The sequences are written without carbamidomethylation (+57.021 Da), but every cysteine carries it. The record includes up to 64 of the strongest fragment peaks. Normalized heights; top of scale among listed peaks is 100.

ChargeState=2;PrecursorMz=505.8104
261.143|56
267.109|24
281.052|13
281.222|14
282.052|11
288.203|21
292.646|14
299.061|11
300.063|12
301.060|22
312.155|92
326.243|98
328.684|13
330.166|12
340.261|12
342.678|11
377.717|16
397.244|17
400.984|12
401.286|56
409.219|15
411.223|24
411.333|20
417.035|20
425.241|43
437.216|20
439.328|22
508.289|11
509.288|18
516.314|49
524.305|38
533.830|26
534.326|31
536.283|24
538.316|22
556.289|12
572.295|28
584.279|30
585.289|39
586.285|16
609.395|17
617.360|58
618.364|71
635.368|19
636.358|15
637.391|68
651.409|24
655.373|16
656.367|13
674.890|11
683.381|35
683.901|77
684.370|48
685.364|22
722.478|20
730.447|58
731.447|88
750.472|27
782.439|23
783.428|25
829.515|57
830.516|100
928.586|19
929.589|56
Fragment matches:
* 261.143 = y2 +LE
* 572.295 = y5 +PDV
* 685.364 = y6 +L
* 326.243 = b3 +VLL
* 439.328 = b4 +L
* 651.409 = b6 +PD
* 750.472 = b7 +V
* 411.333 = a4
* 722.478 = a7
Possible sequences:
1. VLLLPDVLE - possible

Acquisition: Species of origin: Myxococcus xanthus. Sample conditions: material: cells; treatment: biotin 100 µM and cephalexin 35 µg/ml; time: 4 h; medium: 1% CTT liquid medium; extract: streptavidin enrichment of biotinylated proteins, on-bead tryptic digest. Proteins were cut into peptides with trypsin. Instrument: Orbitrap Exploris 480 (fragmentation by HCD).